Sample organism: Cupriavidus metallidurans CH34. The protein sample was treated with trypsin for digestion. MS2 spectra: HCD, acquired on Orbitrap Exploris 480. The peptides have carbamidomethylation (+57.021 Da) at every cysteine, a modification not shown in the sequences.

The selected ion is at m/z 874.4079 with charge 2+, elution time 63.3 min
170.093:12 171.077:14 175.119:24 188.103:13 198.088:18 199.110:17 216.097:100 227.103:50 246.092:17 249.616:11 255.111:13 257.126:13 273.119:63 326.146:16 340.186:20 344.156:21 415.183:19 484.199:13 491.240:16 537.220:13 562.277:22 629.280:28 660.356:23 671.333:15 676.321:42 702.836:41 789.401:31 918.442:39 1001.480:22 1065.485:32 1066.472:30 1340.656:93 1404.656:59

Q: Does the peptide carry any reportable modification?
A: Yes, oxidation on M8.

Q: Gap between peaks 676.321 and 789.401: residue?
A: The match is leucine or isoleucine (L/I): gap 113.080, residue mass 113.084.

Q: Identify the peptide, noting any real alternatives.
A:
- NTGAPEIM(ox)EINAGVCR - 0.99

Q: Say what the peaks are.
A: 175.119 y1 +R, 491.240 y4 +GVC, 562.277 y5 +A, 676.321 y6 +N, 789.401 y7 +I, 918.442 y8 +E, 1065.485 y9 +M(ox), 1404.656 y12 +PEI, 702.836 y12++, 216.097 b2 +NT, 273.119 b3 +G, 344.156 b4 +A, 1001.480 y9-CH4SO, 1340.656 y12-CH4SO, 198.088 b2-H2O, 255.111 b3-H2O, 326.146 b4-H2O, 188.103 a2, 199.110 int. PE-CO, 227.103 int. PE, 340.186 int. PEI

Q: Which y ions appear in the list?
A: y1, y4, y5, y6, y7, y8, y9 and y12.